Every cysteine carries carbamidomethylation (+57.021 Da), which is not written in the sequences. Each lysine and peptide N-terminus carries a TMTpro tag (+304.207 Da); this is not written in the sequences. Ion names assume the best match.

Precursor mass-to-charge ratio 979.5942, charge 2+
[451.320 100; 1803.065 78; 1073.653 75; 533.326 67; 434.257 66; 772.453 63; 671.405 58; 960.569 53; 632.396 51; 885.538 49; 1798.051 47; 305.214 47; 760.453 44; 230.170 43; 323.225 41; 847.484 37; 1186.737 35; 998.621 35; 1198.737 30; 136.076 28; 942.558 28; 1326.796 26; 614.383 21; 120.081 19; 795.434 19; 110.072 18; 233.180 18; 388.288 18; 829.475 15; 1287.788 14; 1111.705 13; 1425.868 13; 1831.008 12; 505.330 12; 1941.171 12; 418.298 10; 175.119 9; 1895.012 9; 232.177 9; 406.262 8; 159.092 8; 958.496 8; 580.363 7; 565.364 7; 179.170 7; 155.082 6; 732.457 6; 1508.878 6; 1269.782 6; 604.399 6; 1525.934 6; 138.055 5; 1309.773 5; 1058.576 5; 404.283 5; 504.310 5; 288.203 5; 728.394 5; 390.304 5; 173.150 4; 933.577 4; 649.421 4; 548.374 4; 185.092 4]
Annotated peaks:
mz,ion
136.076,immonium Y
305.214,cleaved tag
406.262,a1
434.257,b1
451.320,y1
505.330,a2
533.326,b2
604.399,a3
614.383,y2
632.396,b3
671.405,y3
732.457,a4
760.453,b4
772.453,y4
829.475,b5-H2O
847.484,b5
885.538,y5
942.558,b6-H2O
960.569,b6
998.621,y6
1073.653,b7
1111.705,y7
1186.737,b8
1198.737,y8
1269.782,b9-H2O
1287.788,b9
1309.773,y9-NH3
1326.796,y9
1425.868,y10
First choice: EVVQSLLLTGYK
Est. probability: 0.99
Also possible: none in contention
Elemental formula: C78[13C]14H154N16[15N]4O25 | Calculated mass: 1957.1745 Da | Cleavages seen: 11 of 11 | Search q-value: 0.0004 | Protein: Prothrombin (F2, A0A9F2KTW1) | Position in protein: 481-492 | Protein's organism: Python bivittatus | Precursor neutral mass: 1957.174 Da

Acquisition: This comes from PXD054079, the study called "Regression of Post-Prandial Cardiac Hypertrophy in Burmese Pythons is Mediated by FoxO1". Species: Python bivittatus. Peptides were generated by digestion with trypsin. Data were collected on Q Exactive HF-X. Fragments with a clear isotope pattern were recalculated as singly charged ions.